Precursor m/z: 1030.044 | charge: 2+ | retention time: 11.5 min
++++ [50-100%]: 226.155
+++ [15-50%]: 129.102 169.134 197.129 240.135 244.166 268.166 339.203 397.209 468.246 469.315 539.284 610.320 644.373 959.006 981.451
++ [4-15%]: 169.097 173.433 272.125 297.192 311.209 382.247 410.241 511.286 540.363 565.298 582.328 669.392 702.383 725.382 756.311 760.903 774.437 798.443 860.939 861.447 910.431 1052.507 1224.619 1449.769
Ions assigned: 244.166 = y2 +PK | 469.315 = y4 +PK | 669.392 = y6 +EA | 798.443 = y7 +E | 1224.619 = y11 | 1449.769 = y13 +PK | 725.382 = y13²⁺ | 760.903 = y14²⁺ +A | 860.939 = y16²⁺ +AE | 959.006 = y18²⁺ +PV | 240.135 = b3 +AAP | 339.203 = b4 +V | 410.241 = b5 +A | 539.284 = b6 +E | 610.320 = b7 +A | 129.102 = y1-H2O | 226.155 = y2-H2O | 311.209 = a4 | 382.247 = a5 | 511.286 = a6 | 582.328 = a7 | 169.097 = int. AP | 169.134 = int. PV-CO | 197.129 = int. PV | 268.166 = int. APV | 272.125 = int. AEA | 297.192 = int. APK | 397.209 = int. PVAE | 468.246 = int. PVAEA | 565.298 = int. PVAEAP | 861.447 = y16²⁺ isotope
Peptide call: AAPVAEAPKPAEEEEAPKPK [near certain, 99%]
Molecular formula: C91H147N23O31
Theoretical neutral mass: 2058.0633 Da
Matched intensity: 88%
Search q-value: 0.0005
Observed mass: 2058.073 Da

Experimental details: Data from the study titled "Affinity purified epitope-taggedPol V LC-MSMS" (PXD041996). The sample was taken from Arabidopsis thaliana. Recorded for this sample: strain: T87 cell line; material: cultured cells; genotype: stably expressing 3xFLAG-10xHis-NRPE1 and GFP; extract: anti-FLAG affinity purified Pol V complex; medium: JPL3 medium. Digestion was done with trypsin. Acquisition details: instrument Q Exactive, fragmentation HCD.